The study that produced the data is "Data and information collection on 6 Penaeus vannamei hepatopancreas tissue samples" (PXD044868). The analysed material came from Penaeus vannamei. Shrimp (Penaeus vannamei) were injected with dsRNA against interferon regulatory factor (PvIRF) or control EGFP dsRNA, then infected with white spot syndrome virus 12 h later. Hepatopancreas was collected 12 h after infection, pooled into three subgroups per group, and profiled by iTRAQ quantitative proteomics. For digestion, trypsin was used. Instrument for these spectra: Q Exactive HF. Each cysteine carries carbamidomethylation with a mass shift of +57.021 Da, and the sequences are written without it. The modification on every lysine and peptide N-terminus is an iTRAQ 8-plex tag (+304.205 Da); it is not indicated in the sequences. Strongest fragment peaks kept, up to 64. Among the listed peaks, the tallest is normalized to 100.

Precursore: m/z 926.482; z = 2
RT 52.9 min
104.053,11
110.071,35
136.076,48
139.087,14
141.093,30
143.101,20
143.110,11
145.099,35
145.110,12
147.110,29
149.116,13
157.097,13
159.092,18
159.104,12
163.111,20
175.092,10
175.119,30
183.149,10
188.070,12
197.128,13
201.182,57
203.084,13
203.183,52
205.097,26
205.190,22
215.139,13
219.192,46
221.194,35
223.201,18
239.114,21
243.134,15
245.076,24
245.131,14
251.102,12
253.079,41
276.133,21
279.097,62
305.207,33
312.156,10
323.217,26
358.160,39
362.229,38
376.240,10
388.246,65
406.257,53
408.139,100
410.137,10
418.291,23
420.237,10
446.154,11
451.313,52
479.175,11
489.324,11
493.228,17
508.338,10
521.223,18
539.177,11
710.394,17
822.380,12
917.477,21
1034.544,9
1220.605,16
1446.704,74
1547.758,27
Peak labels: 175.119 y1; 822.380 y7; 1034.544 y9; 1220.605 y11; 1446.704 y13; 406.257 b1; 917.477 b6; 104.053 M immonium; 159.092 W immonium
Rank 1: TPEGEVISGVMSWR
P(correct): 80%
Other possibilities: none of these (20%)